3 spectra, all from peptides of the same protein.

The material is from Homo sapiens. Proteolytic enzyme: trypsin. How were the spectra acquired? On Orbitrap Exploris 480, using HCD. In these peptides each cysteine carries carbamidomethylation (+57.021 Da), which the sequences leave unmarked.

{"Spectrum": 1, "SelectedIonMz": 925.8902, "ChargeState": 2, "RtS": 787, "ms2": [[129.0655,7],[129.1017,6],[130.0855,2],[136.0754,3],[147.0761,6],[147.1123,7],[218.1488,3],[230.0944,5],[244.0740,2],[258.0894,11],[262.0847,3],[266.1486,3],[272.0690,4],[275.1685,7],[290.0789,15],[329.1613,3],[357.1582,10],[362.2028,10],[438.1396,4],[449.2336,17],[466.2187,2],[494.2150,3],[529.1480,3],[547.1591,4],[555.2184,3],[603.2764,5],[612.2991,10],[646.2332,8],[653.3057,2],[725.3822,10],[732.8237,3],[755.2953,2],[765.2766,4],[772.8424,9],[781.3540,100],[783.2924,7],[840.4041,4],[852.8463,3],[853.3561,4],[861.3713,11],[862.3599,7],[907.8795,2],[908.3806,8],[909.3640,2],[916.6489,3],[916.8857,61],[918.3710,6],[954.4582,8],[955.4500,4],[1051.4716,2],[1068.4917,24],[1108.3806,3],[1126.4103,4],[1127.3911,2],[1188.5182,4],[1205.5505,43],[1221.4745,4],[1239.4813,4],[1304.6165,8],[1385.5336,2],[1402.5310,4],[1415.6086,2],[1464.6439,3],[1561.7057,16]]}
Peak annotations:
  129.0655 internal GA
  129.1017 y1-H2O+
  130.0855 y1-NH3+
  136.0754 imm. Y
  147.1123 y1+
  218.1488 y2+
  230.0944 internal CP-CO
  258.0894 internal CP
  262.0847 a2+
  272.0690 b2-H2O+
  275.1685 y3+
  290.0789 b2+
  357.1582 internal PCV
  362.2028 y4+
  449.2336 y5+
  494.2150 internal PCVH
  529.1480 b4-H2O+
  547.1591 b4+
  603.2764 y11++
  612.2991 y6+
  646.2332 b5+
  725.3822 y7+
  732.8237 y13++
  755.2953 a6+
  765.2766 b6-H2O+
  772.8424 y14-NH3++
  781.3540 y14++
  783.2924 b6+
  840.4041 y8+
  852.8463 b15++
  861.3713 y15++
  916.8857 parent-H2O++
  954.4582 y9+
  1051.4716 y10-NH3+
  1068.4917 y10+
  1108.3806 b9-H2O+
  1126.4103 b9+
  1188.5182 y11-NH3+
  1205.5505 y11+
  1221.4745 b10-H2O+
  1239.4813 b10+
  1304.6165 y12+
  1385.5336 b11-NH3+
  1402.5310 b11+
  1464.6439 y13+
  1561.7057 y14+
Best match: ECPCVHNNDLYSSGAK
ID confidence: 0.99

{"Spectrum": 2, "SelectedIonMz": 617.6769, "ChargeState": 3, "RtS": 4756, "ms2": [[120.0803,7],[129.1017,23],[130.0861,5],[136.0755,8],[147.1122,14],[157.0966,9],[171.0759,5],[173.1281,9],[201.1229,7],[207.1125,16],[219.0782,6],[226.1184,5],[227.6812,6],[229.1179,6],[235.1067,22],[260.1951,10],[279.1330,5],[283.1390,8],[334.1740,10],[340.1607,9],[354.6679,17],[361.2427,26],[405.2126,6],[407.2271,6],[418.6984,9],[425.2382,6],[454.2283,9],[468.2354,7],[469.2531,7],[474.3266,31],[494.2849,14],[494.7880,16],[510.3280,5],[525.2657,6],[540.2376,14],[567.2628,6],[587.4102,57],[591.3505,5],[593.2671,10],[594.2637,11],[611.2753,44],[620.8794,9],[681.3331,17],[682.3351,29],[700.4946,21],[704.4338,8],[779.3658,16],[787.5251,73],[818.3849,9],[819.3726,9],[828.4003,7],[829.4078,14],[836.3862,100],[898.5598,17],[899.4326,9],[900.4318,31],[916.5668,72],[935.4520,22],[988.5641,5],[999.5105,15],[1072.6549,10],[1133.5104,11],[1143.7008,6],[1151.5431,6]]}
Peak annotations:
  129.1017 y1-H2O+
  130.0861 y1-NH3+
  147.1122 y1+
  157.0966 internal GV
  173.1281 internal SI-CO
  201.1229 internal SI
  226.1184 internal PAG
  229.1179 internal VE
  260.1951 y2+
  283.1390 internal PGQ
  340.1607 b4+
  361.2427 y3+
  454.2283 internal PAGVE
  474.3266 y4+
  540.2376 b6+
  587.4102 y5+
  593.2671 b7-H2O+
  611.2753 b7+
  620.8794 y12++
  700.4946 y6+
  779.3658 b9+
  787.5251 y7+
  836.3862 b10+
  898.5598 y8-H2O+
  916.5668 y8+
  935.4520 b11+
  1072.6549 y10+
  1133.5104 b13-H2O+
  1143.7008 y11+
Best match: GPGQAEAPAGVESILLTIK
ID confidence: 0.95
Probable second peptide in the scan: AYVAFPDFFR [z=2] - b2+ 235.1067, b3+ 334.1740, b4+ 405.2126, y3+ 469.2531, y5+ 681.3331, y6+ 828.4003, y7+ 899.4326

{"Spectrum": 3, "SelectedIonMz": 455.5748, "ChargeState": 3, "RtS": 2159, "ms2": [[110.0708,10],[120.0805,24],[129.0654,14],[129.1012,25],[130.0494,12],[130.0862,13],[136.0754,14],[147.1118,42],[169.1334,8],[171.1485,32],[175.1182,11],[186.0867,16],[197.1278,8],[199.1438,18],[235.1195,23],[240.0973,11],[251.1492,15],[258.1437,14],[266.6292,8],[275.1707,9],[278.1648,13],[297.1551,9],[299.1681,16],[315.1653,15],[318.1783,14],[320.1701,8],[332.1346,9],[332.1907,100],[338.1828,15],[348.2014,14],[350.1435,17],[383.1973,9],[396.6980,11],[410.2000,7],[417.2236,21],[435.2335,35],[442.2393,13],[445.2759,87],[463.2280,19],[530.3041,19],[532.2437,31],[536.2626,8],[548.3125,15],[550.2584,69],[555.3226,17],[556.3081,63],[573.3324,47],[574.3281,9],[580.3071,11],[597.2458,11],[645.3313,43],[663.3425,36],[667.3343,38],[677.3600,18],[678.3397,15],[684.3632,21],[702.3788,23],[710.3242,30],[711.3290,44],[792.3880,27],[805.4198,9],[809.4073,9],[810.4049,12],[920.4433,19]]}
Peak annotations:
  110.0708 imm. H
  129.1012 y1-H2O+
  130.0862 y1-NH3+
  147.1118 y1+
  186.0867 internal GQ
  235.1195 internal PH
  251.1492 internal HL
  258.1437 y2-NH3+
  266.6292 b5-H2O++
  275.1707 y2+
  299.1681 internal QLG
  315.1653 y3-NH3+
  320.1701 internal HLS-H2O
  332.1346 b3-H2O+
  332.1907 y3+
  338.1828 internal HLS
  348.2014 internal PHL
  350.1435 b3+
  396.6980 b7++
  435.2335 a4+
  445.2759 y4+
  463.2280 b4+
  532.2437 b5-H2O+
  548.3125 internal PHLSL
  550.2584 b5+
  556.3081 y5-NH3+
  573.3324 y5+
  645.3313 b6-H2O+
  663.3425 b6+
  677.3600 internal PHLSLE
  684.3632 y6-H2O+
  702.3788 y6+
  792.3880 b7+
  920.4433 b8+
Best match: DPHLSLEQLGQK
ID confidence: 0.99

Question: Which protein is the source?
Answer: Mucin-2 (MUC2, Q02817).